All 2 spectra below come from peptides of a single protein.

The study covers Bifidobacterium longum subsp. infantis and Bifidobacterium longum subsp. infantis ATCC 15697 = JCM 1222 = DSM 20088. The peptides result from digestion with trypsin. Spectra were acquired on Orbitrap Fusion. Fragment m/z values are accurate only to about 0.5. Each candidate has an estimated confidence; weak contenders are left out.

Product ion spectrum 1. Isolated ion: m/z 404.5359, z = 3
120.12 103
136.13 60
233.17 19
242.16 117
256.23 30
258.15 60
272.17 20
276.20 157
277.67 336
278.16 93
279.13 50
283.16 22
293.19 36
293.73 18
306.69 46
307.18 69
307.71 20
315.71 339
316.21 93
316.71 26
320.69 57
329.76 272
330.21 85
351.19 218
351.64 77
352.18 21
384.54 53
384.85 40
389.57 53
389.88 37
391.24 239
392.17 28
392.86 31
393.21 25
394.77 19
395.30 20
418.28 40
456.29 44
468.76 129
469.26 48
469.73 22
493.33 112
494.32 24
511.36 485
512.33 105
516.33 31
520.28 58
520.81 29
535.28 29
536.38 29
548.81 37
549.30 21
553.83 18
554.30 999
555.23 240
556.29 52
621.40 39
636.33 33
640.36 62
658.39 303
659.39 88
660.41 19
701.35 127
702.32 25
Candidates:
* DGKPLFYDEK - 99%
Fragment annotation: {"554.30": "y4", "511.36": "b5", "277.67": "y4^2", "658.39": "b6", "329.76": "b6^2", "555.23": "y4+i", "391.24": "y3", "351.19": "y5^2", "276.20": "y2", "468.76": "b8^2", "701.35": "y5", "493.33": "b5-H2O", "512.33": "b5+i", "120.12": "Imm-F", "659.39": "b6+i", "640.36": "b6-H2O", "136.13": "Imm-Y", "258.15": "y2-H2O", "520.28": "y8^2", "456.29": "y7^2", "548.81": "y9^2", "256.23": "b5^2", "392.17": "y3+i", "702.32": "y5+i", "283.16": "b3-H2O"}

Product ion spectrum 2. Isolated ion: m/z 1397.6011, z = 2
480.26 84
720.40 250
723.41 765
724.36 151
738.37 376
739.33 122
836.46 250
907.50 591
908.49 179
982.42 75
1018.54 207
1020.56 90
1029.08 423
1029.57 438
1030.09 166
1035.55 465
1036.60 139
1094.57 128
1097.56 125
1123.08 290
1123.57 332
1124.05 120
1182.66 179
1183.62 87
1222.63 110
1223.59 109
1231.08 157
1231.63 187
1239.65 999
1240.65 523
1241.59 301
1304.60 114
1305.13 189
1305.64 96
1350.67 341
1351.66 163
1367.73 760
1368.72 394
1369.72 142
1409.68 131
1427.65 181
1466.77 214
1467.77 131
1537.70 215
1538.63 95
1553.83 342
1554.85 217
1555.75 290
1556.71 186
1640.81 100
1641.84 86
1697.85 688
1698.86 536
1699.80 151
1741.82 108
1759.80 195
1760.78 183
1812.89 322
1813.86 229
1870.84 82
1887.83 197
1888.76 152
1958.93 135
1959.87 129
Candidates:
* DAFTDGMPFDGSSVQGFQAINESDMK - 99%
Fragment annotation: {"1239.65": "y11", "723.41": "y6", "1367.73": "y12", "1697.85": "y16", "907.50": "y8", "1698.86": "y16+i", "1240.65": "y11+i", "1035.55": "y9", "1029.08": "y19^2", "1368.72": "y12+i", "738.37": "b7", "1553.83": "y14", "1350.67": "y12-NH3", "1812.89": "y17", "1555.75": "b15", "1123.08": "y21^2", "720.40": "b7-H2O", "836.46": "y7", "1813.86": "y17+i", "1554.85": "y14+i", "1537.70": "b15-H2O", "1466.77": "y13", "1018.54": "y9-NH3", "1887.83": "b18", "1759.80": "b17", "1556.71": "b15+i", "1760.78": "b17+i", "1427.65": "b14", "908.49": "y8+i", "1182.66": "y10", "1351.66": "y12-NH3+i", "1231.08": "y23^2", "1888.76": "b18+i", "724.36": "y6+i", "1036.60": "y9+i", "1958.93": "b19", "1409.68": "b14-H2O", "1467.77": "y13+i", "1094.57": "y20^2", "1097.56": "b10", "739.33": "b7+i", "1304.60": "y24^2", "1222.63": "y11-NH3", "1741.82": "b17-H2O", "1640.81": "y15", "1538.63": "b15-H2O+i", "1183.62": "y10+i", "1641.84": "y15+i", "480.26": "y4", "1870.84": "b18-NH3", "982.42": "b9"}

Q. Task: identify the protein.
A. Glutamine synthetase (Blon_1893, B7GTQ8, Bifidobacterium longum).

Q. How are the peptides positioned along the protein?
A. DAFTDGMPFDGSSVQGFQAINESDMK (46-71), DGKPLFYDEK (285-294).

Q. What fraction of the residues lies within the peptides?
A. 36 of the 478 residues, or 8%.